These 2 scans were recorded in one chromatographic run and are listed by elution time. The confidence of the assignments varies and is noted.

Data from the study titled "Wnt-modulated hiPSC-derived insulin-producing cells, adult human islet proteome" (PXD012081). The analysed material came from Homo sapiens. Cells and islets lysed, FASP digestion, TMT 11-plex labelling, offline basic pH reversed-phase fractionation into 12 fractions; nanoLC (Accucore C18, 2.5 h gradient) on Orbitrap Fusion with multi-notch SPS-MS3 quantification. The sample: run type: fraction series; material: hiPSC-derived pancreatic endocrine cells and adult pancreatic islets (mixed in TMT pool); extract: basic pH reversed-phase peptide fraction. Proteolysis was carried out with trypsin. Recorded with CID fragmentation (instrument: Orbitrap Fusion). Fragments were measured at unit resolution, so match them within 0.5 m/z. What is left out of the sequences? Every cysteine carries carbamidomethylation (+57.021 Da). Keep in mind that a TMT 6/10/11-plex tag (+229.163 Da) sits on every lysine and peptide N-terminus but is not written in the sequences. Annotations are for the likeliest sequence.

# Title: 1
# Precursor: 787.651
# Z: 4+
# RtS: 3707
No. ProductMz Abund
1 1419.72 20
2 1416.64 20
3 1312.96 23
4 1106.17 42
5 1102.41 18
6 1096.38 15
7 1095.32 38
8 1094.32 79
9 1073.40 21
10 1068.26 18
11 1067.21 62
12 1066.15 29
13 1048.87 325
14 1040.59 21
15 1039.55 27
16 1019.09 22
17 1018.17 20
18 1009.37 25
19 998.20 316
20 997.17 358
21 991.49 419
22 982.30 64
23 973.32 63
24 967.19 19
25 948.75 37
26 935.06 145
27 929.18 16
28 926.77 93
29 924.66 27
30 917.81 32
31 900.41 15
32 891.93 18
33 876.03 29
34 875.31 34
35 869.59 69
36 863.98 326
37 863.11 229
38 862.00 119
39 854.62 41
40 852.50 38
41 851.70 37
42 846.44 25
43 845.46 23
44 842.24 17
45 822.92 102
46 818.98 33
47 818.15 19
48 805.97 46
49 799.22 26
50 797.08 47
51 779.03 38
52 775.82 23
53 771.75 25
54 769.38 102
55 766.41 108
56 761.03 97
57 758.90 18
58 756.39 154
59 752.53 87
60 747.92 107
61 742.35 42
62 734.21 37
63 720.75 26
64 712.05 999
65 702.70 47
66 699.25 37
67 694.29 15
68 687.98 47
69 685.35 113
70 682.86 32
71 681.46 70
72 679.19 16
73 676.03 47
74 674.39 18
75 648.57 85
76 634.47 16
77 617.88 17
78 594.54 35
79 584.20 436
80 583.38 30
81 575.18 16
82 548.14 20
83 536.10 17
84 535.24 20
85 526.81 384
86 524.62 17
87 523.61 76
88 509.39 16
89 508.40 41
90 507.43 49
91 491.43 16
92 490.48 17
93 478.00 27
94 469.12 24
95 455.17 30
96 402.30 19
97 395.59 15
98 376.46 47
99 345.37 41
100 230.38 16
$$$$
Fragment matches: 376.46 is y1 +K; 594.54 is y3 +AF; 681.46 is y4 +S; 752.53 is y5 +A; 712.05 is y12^2+; 769.38 is y13^2+ +D; 818.98 is y14^2+ +V; 926.77 is y16^2+ +ES; 991.49 is y17^2+ +E; 1048.87 is y18^2+ +D; 345.37 is b1 +D; 584.20 is b6^2+; 648.57 is b7^2+ +E; 756.39 is b9^2+ +ES; 805.97 is b10^2+ +V; 685.35 is b2-NH3 or b14^3+
Best match: DKSFDDEESVDGN[+0.9840]RPSSAASAFK
Certainty: more likely than not, 75%
Close rivals: DKSFDDEESVDGNRPSSAASAFK with an M+1 precursor, less likely, 15%
A deamidated peptide is hard to tell from a heavier isotope of the unmodified one.
Taxon: Homo sapiens

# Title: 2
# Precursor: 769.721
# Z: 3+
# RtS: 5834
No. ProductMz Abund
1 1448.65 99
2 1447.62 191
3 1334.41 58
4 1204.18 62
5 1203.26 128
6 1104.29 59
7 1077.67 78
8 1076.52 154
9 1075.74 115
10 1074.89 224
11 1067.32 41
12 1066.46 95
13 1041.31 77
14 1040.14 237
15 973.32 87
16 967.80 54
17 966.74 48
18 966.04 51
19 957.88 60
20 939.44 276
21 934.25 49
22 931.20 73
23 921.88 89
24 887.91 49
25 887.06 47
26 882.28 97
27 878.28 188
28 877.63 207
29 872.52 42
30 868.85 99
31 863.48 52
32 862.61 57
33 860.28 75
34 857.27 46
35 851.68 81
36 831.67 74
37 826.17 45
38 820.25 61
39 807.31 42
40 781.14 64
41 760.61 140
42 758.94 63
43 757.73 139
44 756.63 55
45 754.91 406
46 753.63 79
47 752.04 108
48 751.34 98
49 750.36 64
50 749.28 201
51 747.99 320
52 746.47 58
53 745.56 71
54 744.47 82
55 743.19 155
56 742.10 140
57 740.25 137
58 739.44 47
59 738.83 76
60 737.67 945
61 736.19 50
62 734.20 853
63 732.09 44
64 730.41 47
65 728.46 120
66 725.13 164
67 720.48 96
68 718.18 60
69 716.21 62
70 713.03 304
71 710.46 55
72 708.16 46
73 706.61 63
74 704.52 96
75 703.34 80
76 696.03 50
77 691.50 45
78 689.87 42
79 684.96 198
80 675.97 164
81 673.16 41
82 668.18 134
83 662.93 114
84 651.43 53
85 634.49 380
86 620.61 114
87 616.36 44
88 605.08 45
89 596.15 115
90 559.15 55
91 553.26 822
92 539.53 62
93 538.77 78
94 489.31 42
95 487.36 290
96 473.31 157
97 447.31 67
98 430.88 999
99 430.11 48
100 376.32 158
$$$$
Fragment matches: 553.26 is y3 +CW[+31.9898]R; 668.18 is y4 +D; 882.28 is y6 +TL; 939.44 is y7 +G; 1447.62 is y11; 430.88 is b4^2+; 487.36 is b5^2+ +I; 634.49 is b7^2+ +MY; 684.96 is b8^2+ +T; 713.03 is b9^2+ +G; 878.28 is b12^2+ +TLD; 728.46 is b3-NH3; 675.97 is b8-H2O^2+; 704.52 is b9-H2O^2+; 754.91 is b10-H2O^2+; 1448.65 is y11 isotope
Best match: KGTDIMYTGTLDCW[+31.9898]R
Certainty: highly likely, 90%
Taxon: Homo sapiens